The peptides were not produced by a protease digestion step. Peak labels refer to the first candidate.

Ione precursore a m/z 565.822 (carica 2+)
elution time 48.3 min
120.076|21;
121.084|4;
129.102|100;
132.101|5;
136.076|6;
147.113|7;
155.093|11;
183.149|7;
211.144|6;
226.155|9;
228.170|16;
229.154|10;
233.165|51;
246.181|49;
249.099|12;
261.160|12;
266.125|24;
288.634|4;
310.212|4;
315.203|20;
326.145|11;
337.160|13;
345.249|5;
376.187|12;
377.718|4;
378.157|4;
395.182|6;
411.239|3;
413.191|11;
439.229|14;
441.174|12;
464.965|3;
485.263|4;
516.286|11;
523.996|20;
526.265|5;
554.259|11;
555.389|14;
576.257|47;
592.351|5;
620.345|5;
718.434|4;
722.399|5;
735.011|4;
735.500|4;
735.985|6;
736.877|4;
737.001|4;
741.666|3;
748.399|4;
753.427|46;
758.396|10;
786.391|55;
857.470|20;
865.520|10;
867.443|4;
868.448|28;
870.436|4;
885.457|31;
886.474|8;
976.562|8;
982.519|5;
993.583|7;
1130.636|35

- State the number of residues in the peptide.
  9 amino acid residues.

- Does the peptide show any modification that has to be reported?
  Negative.

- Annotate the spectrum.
  136.076 Imm-Y, 228.170 y2-18, 229.154 y2-17, 246.181 y2, 249.099 b2-17, 266.125 b2, 288.634 b4^2, 310.212 PLV internal, 337.160 b5^2, 345.249 y3, 395.182 b3-18, 413.191 b3, 555.389 y5, 576.257 b4, 758.396 a6, 786.391 b6, 857.470 a7, 865.520 y7, 867.443 b7-18, 868.448 b7-17, 885.457 b7, 976.562 y8-17, 993.583 y8, 1130.636 prec

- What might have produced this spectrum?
    HQFYPLVKV | 99%